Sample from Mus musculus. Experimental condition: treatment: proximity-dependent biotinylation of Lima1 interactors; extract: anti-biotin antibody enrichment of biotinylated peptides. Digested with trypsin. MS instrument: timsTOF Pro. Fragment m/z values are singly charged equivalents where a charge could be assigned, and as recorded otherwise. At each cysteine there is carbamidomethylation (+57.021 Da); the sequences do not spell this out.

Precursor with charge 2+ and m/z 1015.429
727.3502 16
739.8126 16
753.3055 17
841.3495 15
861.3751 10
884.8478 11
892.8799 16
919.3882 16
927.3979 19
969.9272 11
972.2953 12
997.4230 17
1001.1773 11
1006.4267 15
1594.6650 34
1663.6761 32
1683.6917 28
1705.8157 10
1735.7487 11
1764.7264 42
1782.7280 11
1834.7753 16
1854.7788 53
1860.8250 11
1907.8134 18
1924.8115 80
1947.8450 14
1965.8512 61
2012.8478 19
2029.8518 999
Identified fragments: b(6) (727.3502) | b(13)-H2O++ (753.3055) | b(15)++ (841.3495) | b(17)++ (927.3979) | parent-H2O++ (1006.4267) | b(14) (1594.6650) | b(15)-H2O (1663.6761) | y(17) (1735.7487) | b(16)-H2O (1764.7264) | b(16) (1782.7280) | b(18)-CH4SO (1860.8250) | b(18) (1924.8115) | parent (2029.8518)
ID: MYFLTAHHCGM(ox)GTASTAAS
Probability correct: 0.85
Other contenders: none of these [0.15]
Modifications: oxidation on M11 | Share of listed intensity explained: 79% | Bond coverage: 7 of 18 | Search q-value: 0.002 | Protein match: Protease 1 (P15636) | Protein positions: 255-273 | Protein's organism: Achromobacter lyticus | Precursor neutral mass: 2028.843 Da | Specificity: one end was not made by the enzyme